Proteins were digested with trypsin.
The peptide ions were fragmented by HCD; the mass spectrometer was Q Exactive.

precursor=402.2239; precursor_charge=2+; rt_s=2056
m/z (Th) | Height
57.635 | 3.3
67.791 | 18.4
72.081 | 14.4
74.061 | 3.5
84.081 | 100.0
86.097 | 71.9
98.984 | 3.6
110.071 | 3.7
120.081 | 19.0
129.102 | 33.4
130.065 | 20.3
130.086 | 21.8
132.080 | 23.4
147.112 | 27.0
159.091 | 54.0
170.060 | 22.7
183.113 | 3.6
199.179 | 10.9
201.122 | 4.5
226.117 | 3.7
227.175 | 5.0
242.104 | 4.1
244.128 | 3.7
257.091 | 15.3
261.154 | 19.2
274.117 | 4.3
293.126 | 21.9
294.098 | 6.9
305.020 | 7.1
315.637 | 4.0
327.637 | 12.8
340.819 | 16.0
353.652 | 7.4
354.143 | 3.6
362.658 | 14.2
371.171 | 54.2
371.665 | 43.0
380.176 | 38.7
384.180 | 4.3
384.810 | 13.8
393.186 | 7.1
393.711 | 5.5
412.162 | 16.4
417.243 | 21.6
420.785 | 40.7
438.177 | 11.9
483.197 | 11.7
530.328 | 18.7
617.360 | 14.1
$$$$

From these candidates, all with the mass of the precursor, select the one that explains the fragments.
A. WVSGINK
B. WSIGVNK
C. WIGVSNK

B
Per candidate, the matched b and y ions number 3 for A, 6 for B and 3 for C.

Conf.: 99%
Interpreted peaks: 72.081 (V immonium); 84.081 (K-NH3 immonium); 86.097 (L/I immonium); 129.102 (y1-H2O); 130.086 (y1-NH3); 147.112 (y1); 159.091 (W immonium); 244.128 (y2-NH3); 261.154 (y2); 274.117 (b2); 393.711 (p-NH3++); 417.243 (y4); 530.328 (y5); 617.360 (y6)